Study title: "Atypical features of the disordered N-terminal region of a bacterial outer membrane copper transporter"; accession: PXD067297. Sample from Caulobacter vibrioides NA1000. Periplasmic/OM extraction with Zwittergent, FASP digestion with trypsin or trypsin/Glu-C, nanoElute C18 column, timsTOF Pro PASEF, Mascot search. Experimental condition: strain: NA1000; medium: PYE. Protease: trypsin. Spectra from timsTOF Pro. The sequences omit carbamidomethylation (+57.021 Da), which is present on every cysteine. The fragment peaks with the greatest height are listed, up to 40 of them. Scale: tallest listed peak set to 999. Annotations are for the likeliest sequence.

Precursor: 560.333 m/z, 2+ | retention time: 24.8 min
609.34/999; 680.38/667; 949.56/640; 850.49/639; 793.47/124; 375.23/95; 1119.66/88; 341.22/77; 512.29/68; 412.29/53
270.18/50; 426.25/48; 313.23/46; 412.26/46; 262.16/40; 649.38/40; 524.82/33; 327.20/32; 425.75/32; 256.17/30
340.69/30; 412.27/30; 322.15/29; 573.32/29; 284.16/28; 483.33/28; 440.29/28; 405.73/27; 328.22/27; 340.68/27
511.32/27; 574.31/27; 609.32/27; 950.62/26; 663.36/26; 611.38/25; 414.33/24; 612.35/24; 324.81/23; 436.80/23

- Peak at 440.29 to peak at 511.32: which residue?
  The separation is 71.03, consistent with alanine (A) at residue mass 71.04.

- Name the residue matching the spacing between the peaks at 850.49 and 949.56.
  The interval measures 99.07 and matches valine (V), residue mass 99.07.

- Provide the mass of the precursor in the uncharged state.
  From (m/z − 1.00728) × 2 we get 1118.651 Da.

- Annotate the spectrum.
  y3 375.23
y4 512.29
y5 609.34
y6 680.38
y6^2 340.69
y7 793.47
y8 850.49
y8^2 425.75
y9 949.56
y10^2 524.82
b3 270.18
b4 327.20
b5 440.29
b6 511.32
y6-NH3 663.36
a5 412.29
a6 483.33
p 1119.66
int(VGIA) 341.22

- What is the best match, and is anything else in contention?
  * AVVGIAPHSLR	99%

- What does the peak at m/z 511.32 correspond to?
  The signal at m/z 511.32 corresponds to b6, namely the first 6 residues (AVVGIA), charge 1+.

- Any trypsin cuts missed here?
  Missed sites: 0.

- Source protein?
  N-formimino-L-glutamate deiminase (CCNA_01012, A0A0H3C6Y1), residues 208 to 218.

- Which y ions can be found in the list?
  y3, y4, y5, y6, y7, y8, y9 and y10.